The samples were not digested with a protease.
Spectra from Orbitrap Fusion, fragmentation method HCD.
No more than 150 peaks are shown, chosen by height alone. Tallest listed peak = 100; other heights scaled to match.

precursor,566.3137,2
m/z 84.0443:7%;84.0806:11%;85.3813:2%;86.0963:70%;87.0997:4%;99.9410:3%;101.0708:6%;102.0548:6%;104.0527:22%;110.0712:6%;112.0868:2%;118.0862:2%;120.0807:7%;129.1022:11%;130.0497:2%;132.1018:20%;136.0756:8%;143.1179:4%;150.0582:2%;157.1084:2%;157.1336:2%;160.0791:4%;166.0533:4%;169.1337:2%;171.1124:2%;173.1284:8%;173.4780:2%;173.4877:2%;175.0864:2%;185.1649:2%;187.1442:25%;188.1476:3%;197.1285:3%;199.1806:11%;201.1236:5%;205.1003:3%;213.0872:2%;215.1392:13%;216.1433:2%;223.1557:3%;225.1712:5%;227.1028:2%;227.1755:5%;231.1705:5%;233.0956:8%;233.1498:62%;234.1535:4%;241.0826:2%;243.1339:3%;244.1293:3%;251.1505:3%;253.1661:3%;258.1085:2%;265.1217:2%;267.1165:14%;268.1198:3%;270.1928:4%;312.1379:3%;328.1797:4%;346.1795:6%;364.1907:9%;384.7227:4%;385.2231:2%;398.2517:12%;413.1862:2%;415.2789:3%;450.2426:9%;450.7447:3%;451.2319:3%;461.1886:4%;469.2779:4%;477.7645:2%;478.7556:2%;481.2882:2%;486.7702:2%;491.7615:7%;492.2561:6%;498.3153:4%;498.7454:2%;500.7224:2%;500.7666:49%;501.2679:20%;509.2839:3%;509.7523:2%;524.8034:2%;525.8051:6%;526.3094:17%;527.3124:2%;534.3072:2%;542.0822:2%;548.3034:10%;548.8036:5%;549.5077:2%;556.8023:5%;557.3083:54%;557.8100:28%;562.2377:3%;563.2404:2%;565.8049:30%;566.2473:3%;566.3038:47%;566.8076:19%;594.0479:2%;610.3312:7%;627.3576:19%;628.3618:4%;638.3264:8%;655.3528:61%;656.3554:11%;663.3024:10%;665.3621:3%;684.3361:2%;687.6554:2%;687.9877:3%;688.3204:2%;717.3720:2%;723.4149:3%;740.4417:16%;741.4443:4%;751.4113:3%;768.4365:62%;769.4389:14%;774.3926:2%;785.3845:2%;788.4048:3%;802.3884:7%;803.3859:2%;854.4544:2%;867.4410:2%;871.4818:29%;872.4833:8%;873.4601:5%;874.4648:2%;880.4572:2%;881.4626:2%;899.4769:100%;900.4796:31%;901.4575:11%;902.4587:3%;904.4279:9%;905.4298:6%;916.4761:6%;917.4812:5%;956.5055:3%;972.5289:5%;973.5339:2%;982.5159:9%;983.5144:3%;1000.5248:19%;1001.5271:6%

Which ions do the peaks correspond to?
Imm-E-H2O (84.0443), Imm-L/I (86.0963), Imm-L/I M+1 (87.0997), Imm-Q (101.0708), Imm-E (102.0548), Imm-M (104.0527), Imm-R-NH3 (112.0868), y1 (132.1018), internal-MT-CO (205.1003), y2-H2O (215.1392), y2-H2O M+1 (216.1433), internal-MT (233.0956), y2 (233.1498), y2 M+1 (234.1535), internal-EL (243.1339), b2-NH3 (253.1661), internal-QE (258.1085), b2 (270.1928), b5^2 (328.1797), y3-H2O (346.1795), y3 (364.1907), b6^2 (384.7227), b6^2 M+1 (385.2231), b3 (398.2517), b7^2 (450.2426), b7^2 M+1 (450.7447), b8-H2O^2 (491.7615), b8-NH3^2 (492.2561), a4 (498.3153), b8^2 (500.7666), b8^2 M+1 (501.2679), b4-NH3 (509.2839), b4 (526.3094), b4 M+1 (527.3124), prec-H2O^2 (557.3083), prec-H2O^2 M+1 (557.8100), a5 (627.3576), a5 M+1 (628.3618), b5-NH3 (638.3264), b5 (655.3528), b5 M+1 (656.3554), a6 (740.4417), a6 M+1 (741.4443), b6-NH3 (751.4113), b6 (768.4365), b6 M+1 (769.4389), a7 (871.4818), a7 M+1 (872.4833), b7 (899.4769), b7 M+1 (900.4796), a8 (972.5289), a8 M+1 (973.5339), b8-H2O (982.5159), b8-H2O M+1 (983.5144), b8 (1000.5248), b8 M+1 (1001.5271)

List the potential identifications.
RLQQELMTL (0.99)

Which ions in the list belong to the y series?
y1, y2 and y3.

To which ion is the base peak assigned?
The identity of the m/z 899.4769 peak is b7: the first 7 residues (RLQQELM), charge 1+.

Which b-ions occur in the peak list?
b2, b3, b4, b5, b6, b7 and b8.

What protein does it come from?
Ubiquitin-conjugating enzyme E2 C (UBE2C, O00762), residues 34 to 42.